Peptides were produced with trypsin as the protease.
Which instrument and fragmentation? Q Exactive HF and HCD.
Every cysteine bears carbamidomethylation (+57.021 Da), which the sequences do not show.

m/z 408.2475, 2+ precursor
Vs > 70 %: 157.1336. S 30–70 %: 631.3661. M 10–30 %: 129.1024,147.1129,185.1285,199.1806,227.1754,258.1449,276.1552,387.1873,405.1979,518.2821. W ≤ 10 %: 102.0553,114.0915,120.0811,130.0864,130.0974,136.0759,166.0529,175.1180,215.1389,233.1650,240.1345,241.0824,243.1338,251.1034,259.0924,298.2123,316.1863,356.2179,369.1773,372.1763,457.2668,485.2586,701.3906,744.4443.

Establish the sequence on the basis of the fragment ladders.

Neutral mass 814.480 Da (precursor m/z 408.2475, 2+).

y series, C-terminal end first, starting from the mass of water plus a proton (19.018):
y1 147.1129: +128.0951 = K
y2 276.1552: +129.0423 = E
y3 405.1979: +129.0427 = E
y4 518.2821: +113.0842 = L/I
y5 631.3661: +113.0840 = L/I
y6 744.4443: +113.0782 = L/I
Final y -> MH+: 71.04 = A

b ladder, starting at 1.007 for a proton, read from the N-terminus:
b2 185.1285: +184.1212 = possibly A + L/I
b3 298.2123: +113.0838 = L/I

This spectrum was matched to AIIIEEK, which has a computed mass of 814.480 Da. These steps cannot tell L from I.

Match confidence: secure
Fragment assignments: 102.06 imm(E) | 129.10 y1-H2O | 130.09 y1-NH3 | 147.11 y1 | 157.13 a2 | 185.13 b2 | 199.18 int. II-CO | 215.14 int. IE-CO | 227.18 int. II | 241.08 int. EE-H2O | 243.13 int. IE | 258.14 y2-H2O | 259.09 int. EE | 276.16 y2 | 298.21 b3 | 316.19 y5²⁺ | 356.22 int. IIE | 372.18 int. IEE | 387.19 y3-H2O | 405.20 y3 | 485.26 int. IIEE | 518.28 y4 | 631.37 y5 | 744.44 y6